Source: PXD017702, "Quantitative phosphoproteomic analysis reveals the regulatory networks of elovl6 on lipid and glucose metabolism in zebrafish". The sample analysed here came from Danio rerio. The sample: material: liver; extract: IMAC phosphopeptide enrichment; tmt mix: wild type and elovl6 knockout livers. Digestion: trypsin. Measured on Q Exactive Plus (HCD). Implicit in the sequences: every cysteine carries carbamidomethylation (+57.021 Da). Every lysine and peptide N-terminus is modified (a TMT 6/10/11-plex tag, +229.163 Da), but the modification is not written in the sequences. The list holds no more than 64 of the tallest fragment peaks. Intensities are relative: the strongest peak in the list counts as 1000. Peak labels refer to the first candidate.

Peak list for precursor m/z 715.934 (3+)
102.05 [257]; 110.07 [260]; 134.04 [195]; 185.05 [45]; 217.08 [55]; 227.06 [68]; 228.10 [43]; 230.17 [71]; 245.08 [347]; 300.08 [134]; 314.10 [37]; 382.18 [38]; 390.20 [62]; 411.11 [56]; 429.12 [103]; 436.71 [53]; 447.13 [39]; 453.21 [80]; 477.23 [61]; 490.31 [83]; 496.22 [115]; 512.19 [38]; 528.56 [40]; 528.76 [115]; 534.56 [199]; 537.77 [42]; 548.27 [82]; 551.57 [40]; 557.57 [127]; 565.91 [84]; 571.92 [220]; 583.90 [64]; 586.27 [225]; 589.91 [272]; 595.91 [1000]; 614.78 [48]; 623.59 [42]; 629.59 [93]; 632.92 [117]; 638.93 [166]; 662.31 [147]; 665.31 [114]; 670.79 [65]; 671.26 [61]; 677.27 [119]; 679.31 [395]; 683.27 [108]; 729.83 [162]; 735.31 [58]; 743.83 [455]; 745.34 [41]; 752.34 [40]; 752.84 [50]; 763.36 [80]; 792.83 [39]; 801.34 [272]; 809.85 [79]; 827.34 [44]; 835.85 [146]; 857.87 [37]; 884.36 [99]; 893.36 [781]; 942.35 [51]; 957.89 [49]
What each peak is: 102.05 [E immonium] | 110.07 [H immonium] | 134.04 [y1] | 230.17 [cleaved tag] | 245.08 [y2-H2O] | 390.20 [b1] | 447.13 [y4-H3PO4] | 477.23 [b2] | 528.76 [b7 2+] | 548.27 [b3] | 586.27 [b8 2+] | 614.78 [b9 2+] | 662.31 [b4] | 670.79 [b10-NH3 2+] | 679.31 [b10 2+] | 683.27 [precursor-H3PO4 3+] | 735.31 [b11-NH3 2+] | 743.83 [b11 2+] | 745.34 [b5-H2O] | 763.36 [b5] | 792.83 [b12-NH3 2+] | 801.34 [b12 2+] | 835.85 [b13-H3PO4 2+] | 893.36 [b14-H3PO4 2+] | 942.35 [b14 2+] | 957.89 [b15-H3PO4 2+]
Peptide matches:
- CSANTHRDGEEDS[Phospho]DED | 99%
Mods: phosphorylation on S13
Calculated monoisotopic mass: 2144.7793 Da
Matched intensity: 51%
Protein match: Phosducin-like protein 3 (pdcl3, Q6P268)
Protein positions: 224-239
Residues the ladder does not order: H6-R7, S13-D14